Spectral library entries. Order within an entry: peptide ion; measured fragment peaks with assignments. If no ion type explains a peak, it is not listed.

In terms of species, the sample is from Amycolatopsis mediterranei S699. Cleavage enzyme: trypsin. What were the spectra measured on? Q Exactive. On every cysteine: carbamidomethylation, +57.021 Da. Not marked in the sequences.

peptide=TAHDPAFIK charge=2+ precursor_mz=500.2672
70.066 32 imm(P)
74.060 13 a1
84.081 55 imm(K-NH3)
86.097 100 imm(L/I)
110.071 51 imm(H)
120.081 16 imm(F)
129.102 41 y1-H2O
130.086 29 y1-NH3
145.097 26 a2
147.113 44 y1
173.092 10 b2
260.196 9 y2
310.151 11 b3
316.166 9 internal-PAF
425.176 8 b4
Estimated confidence: 0.98

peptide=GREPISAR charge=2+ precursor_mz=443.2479
70.066 71 imm(P)
84.044 15 imm(E-H2O)
86.097 41 imm(L/I)
102.055 13 imm(E)
112.087 16 imm(R-NH3)
158.092 30 y1-NH3
159.076 5 internal-SA
173.128 8 internal-IS-CO
175.119 100 y1
183.112 5 internal-IS-H2O
197.103 59 b2-NH3
201.122 7 internal-IS
214.131 27 b2
229.129 6 y2-NH3
246.156 12 y2
272.164 23 y5^2
315.176 22 a3
326.144 13 b3-NH3
333.187 28 y3
343.171 26 b3
434.240 14 parent-H2O^2
434.741 15 parent-NH3^2
446.271 8 y4
525.310 15 y5-H2O
543.324 91 y5
553.307 20 b5
640.338 16 b6
654.354 13 y6-H2O
672.370 36 y6
683.379 23 a7
711.381 21 b7
Estimated confidence: 0.99

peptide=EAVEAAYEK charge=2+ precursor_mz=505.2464
72.081 100 imm(V)
84.045 10 imm(E-H2O)
84.081 11 imm(K-NH3)
102.055 21 a1
129.102 14 y1-H2O
130.086 7 y1-NH3
136.075 34 imm(Y)
143.117 7 internal-AV-CO
147.113 17 y1
171.113 3 internal-AV
173.092 26 a2
183.076 18 b2-H2O
201.087 28 b2
201.122 10 internal-VE-CO
207.113 3 internal-AY-CO
229.117 15 internal-VE
235.107 3 internal-AY
258.144 13 y2-H2O
265.118 4 internal-YE-CO
272.123 7 internal-EAA
276.155 17 y2
282.144 13 b3-H2O
293.113 5 internal-YE
300.154 7 b3
306.145 5 internal-AAY
364.150 3 internal-AYE
411.184 5 b4-H2O
435.187 4 internal-EAAY
439.218 21 y3
482.224 4 b5-H2O
510.254 22 y4
553.260 1 b6-H2O
581.292 40 y5
692.325 18 y6-H2O
710.334 43 y6
809.401 13 y7
880.440 3 y8
Estimated confidence: 0.99